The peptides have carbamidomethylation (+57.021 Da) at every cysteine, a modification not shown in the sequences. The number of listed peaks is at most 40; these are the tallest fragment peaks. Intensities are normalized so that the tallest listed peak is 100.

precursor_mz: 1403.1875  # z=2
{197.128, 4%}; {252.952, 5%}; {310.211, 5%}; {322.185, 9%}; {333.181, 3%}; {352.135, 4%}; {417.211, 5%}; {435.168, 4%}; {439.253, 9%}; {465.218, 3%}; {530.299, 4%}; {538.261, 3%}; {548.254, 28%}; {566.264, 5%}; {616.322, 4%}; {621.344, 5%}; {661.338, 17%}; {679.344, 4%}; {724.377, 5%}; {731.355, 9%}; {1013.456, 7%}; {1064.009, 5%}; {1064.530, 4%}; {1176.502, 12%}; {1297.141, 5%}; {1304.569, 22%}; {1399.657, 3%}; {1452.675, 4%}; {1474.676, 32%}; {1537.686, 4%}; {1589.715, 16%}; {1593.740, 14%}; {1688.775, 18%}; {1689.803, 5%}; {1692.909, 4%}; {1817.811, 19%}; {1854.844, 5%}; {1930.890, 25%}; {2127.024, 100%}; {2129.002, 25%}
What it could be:
  TIMGYLPVLEVDGIQYCESMAIFR: 0.99
Modified residues: only the fixed ones
Chemical formula: C126H197N29O37S3
Calculated monoisotopic mass: 2804.3587 Da
Explained intensity: 74%
Backbone bonds with an ion: 12 of 23
From protein: glutathione transferase (NEMVEDRAFT_v1g236609, A7RT47)
Position in protein: 48-71
Neutral mass: 2804.360 Da
Residues whose order the peaks leave open: T1-Y5, P7-V8, G13-I14, C17-E18, S19-I22, F23-R24
Assignments:
{197.128, 4%} [b2-H2O]; {252.952, 5%} [?]; {310.211, 5%} [internal LPV]; {322.185, 9%} [y2]; {333.181, 3%} [?]; {352.135, 4%} [?]; {417.211, 5%} [?]; {435.168, 4%} [?]; {439.253, 9%} [internal PVLE]; {465.218, 3%} [?]; {530.299, 4%} [?]; {538.261, 3%} [?]; {548.254, 28%} [b5-H2O]; {566.264, 5%} [b5]; {616.322, 4%} [?]; {621.344, 5%} [?]; {661.338, 17%} [b6-H2O]; {679.344, 4%} [b6]; {724.377, 5%} [y6]; {731.355, 9%} [?]; {1013.456, 7%} [y8]; {1064.009, 5%} [y18^2+]; {1064.530, 4%} [?]; {1176.502, 12%} [y9]; {1297.141, 5%} [?]; {1304.569, 22%} [y10]; {1399.657, 3%} [y11-H2O]; {1452.675, 4%} [?]; {1474.676, 32%} [y12]; {1537.686, 4%} [?]; {1589.715, 16%} [y13]; {1593.740, 14%} [?]; {1688.775, 18%} [y14]; {1689.803, 5%} [?]; {1692.909, 4%} [?]; {1817.811, 19%} [y15]; {1854.844, 5%} [?]; {1930.890, 25%} [y16]; {2127.024, 100%} [y18]; {2129.002, 25%} [?]

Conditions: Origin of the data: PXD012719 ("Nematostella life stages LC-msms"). Sampled organism(s): Nematostella vectensis. Digested with trypsin. The instrument was Q Exactive. Fragments with a clear isotope pattern were recalculated as singly charged ions.